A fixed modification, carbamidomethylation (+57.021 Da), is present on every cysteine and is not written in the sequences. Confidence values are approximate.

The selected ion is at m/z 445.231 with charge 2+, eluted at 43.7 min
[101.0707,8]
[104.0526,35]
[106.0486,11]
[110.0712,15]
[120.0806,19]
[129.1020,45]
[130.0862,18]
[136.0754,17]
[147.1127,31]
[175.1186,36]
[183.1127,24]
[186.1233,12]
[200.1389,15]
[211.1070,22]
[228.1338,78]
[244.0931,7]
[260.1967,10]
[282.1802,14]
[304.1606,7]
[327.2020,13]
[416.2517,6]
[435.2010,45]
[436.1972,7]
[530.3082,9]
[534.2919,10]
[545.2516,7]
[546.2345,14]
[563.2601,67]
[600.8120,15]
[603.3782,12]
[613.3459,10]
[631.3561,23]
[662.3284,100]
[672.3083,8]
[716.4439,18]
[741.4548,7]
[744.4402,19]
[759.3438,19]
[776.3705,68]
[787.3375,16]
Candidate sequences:
  LNVQMER (99%)
Modifications: none
Chemical formula: C36H64N12O12S
Theoretical neutral mass: 888.4487 Da
Explained intensity: 58%
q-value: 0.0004
Order not shown by the fragments: none
Peak annotations:
- 662.33: y5
- 228.13: b2
- 776.37: y6
- 563.26: y4
- 435.20: y3
- 175.12: y1
- 104.05: imm(M)
- 211.11: b2-NH3
- 759.34: y6-NH3
- 200.14: a2
- 546.23: y4-NH3
- 327.20: b3
- 101.07: imm(Q)
- 545.25: y4-H2O
- 304.16: y2

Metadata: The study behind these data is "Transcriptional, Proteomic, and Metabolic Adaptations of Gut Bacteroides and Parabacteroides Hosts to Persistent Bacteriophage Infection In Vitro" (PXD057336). Digest: trypsin. Spectra from Orbitrap Exploris 480, fragmentation method HCD.